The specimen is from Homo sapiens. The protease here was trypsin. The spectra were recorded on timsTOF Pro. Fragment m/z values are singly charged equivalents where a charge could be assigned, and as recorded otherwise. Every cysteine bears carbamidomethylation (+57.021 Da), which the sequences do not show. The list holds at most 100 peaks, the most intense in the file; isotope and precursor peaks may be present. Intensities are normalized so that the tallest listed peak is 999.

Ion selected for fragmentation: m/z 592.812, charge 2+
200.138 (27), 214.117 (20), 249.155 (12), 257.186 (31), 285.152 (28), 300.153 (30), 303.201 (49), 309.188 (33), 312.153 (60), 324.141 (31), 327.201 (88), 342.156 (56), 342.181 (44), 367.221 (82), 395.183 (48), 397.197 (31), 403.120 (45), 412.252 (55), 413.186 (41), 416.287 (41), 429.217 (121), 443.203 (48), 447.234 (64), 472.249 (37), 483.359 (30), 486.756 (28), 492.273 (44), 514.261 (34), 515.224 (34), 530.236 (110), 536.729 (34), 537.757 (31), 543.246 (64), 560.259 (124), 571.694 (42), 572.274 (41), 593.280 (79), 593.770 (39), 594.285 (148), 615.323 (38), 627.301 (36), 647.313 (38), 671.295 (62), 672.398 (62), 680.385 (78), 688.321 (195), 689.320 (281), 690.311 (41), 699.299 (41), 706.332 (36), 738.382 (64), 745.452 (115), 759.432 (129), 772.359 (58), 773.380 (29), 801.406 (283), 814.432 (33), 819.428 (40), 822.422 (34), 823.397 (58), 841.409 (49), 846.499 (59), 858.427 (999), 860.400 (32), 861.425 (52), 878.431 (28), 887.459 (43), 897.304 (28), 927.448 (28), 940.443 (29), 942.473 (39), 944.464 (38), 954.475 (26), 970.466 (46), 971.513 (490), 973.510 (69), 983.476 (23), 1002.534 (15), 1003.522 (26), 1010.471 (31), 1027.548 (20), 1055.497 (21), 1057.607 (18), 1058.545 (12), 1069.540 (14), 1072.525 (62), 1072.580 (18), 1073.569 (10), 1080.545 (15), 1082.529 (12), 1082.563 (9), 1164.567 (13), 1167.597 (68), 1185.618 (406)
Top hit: no peptide assigned
Neutral mass: 1183.609 Da